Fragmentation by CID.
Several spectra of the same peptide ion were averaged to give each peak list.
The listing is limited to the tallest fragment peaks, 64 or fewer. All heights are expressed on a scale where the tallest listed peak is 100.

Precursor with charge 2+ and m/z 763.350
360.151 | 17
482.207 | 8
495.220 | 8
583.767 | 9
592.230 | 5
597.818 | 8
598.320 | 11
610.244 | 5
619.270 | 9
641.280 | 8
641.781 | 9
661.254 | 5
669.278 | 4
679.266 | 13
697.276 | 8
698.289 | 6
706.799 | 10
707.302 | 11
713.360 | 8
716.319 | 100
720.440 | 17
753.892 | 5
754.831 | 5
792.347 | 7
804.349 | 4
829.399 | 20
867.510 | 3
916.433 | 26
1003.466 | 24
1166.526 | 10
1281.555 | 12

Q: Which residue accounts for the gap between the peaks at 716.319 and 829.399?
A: The difference is 113.080, which corresponds to leucine or isoleucine (L/I), residue mass 113.084.

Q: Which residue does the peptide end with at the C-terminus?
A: R (arginine).

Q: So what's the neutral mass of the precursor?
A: 1524.685 Da = 2 × (m/z − 1.00728).

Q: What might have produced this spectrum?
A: IMDYSSLPHFC[Carbamidomethyl]R
Probability: 99%
Alternative assignments: n/a

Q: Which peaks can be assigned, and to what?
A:
482.207 y3
619.270 y4
716.319 y5
829.399 y6
916.433 y7
1003.466 y8
1166.526 y9
583.767 y9²⁺
1281.555 y10
641.280 y10²⁺
706.799 y11²⁺
360.151 b3
610.244 b5
697.276 b6
698.289 y11-NH3²⁺
592.230 b5-H2O
679.266 b6-H2O
792.347 b7-H2O
669.278 a6
754.831 precursor-NH3²⁺
641.781 y10²⁺ iso1
707.302 y11²⁺ iso1

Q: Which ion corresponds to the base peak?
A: At m/z 716.319 the ion is y5, which denotes the last 5 residues (PHFCR), charge 1+.

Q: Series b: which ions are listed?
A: b3, b5 and b6.

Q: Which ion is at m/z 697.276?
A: m/z 697.276 is due to b6, that is, the first 6 residues (IMDYSS), charge 1+.